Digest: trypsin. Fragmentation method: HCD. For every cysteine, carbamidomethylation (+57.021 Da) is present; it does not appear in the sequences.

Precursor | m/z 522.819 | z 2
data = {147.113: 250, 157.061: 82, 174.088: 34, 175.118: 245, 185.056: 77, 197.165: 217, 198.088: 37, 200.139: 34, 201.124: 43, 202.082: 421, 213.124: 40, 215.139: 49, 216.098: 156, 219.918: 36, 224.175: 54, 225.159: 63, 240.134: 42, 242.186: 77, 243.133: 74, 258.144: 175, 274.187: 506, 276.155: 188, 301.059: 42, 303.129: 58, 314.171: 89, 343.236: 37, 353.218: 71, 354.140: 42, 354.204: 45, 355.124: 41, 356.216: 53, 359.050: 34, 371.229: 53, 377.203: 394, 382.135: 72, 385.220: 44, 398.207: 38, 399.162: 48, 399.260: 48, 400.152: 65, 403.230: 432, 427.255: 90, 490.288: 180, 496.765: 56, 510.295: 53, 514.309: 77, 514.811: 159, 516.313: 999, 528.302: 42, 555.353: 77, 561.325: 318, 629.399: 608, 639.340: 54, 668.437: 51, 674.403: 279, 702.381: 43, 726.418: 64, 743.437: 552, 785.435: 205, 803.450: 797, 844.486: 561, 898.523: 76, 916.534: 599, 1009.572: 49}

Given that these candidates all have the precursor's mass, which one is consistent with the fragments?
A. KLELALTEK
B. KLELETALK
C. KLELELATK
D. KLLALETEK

KLELALTEK, candidate A.

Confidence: 99%
Fragment matches: 147.113 = y1+, 276.155 = y2+, 377.203 = y3+, 490.288 = y4+, 561.325 = y5+, 674.403 = y6+, 803.450 = y7+, 916.534 = y8+, 242.186 = b2+, 371.229 = b3+, 555.353 = b5+, 668.437 = b6+, 898.523 = b8+, 258.144 = y2-H2O+, 785.435 = y7-H2O+, 224.175 = b2-H2O+, 225.159 = b2-NH3+, 353.218 = b3-H2O+, 354.204 = b3-NH3+, 343.236 = a3+, 514.309 = p-NH3++, 314.171 = internal ELA, 356.216 = internal LEL, 399.260 = internal LALT, 427.255 = internal LELA
Probable second peptide in the scan: SNTNIIEVR [z=2] - 175.118 = y1+, 202.082 = b2+, 274.187 = y2+, 303.129 = b3+, 403.230 = y3+, 516.313 = y4+, 629.399 = y5+, 743.437 = y6+, 844.486 = y7+